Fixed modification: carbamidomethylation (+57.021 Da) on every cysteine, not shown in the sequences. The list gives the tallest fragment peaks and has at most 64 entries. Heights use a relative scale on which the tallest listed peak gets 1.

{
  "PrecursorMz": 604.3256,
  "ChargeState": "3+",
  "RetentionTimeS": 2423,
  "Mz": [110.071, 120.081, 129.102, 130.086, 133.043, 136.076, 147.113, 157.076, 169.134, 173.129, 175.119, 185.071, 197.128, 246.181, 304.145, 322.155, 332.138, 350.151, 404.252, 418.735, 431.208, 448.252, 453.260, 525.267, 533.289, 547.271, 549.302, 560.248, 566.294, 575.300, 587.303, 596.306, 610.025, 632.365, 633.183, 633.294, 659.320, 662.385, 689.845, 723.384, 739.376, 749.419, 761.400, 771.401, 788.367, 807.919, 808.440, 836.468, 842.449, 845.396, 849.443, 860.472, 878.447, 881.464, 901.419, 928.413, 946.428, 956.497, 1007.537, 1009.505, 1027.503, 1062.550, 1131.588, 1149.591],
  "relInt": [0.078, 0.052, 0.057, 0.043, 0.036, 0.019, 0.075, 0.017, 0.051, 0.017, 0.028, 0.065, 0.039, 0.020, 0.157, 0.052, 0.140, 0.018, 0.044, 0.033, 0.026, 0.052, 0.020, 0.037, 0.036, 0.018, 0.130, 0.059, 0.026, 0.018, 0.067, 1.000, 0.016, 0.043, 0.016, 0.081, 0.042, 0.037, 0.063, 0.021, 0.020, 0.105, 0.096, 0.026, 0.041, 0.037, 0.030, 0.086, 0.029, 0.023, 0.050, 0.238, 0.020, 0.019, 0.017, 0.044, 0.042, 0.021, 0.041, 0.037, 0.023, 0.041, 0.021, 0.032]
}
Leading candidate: [+26.0157]-LGGLRPESPESLTSVSR 65%; alternatively none of these 35%
Precursor neutral mass: 1809.955 Da
Fragment assignments: 596.306 -> y11²⁺ | 549.302 -> y5 | 749.419 -> b7 | 836.468 -> b8 | 448.252 -> y4 | 169.134 -> a2 | 1062.550 -> b10 | 197.128 -> b2 | 807.919 -> y15²⁺ | 662.385 -> y6 | 418.735 -> b8²⁺ | 1149.591 -> b11 | 175.119 -> y1 | 566.294 -> b11-H2O²⁺ | 1131.588 -> b11-H2O | 878.447 -> y8 | 575.300 -> b11²⁺

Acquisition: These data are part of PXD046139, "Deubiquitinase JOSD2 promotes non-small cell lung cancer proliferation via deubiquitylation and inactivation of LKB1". Sample: Homo sapiens. Sample details: material: cell lysate affinity pull-down. The digest was prepared with trypsin. Data were collected with HCD fragmentation on Q Exactive Plus.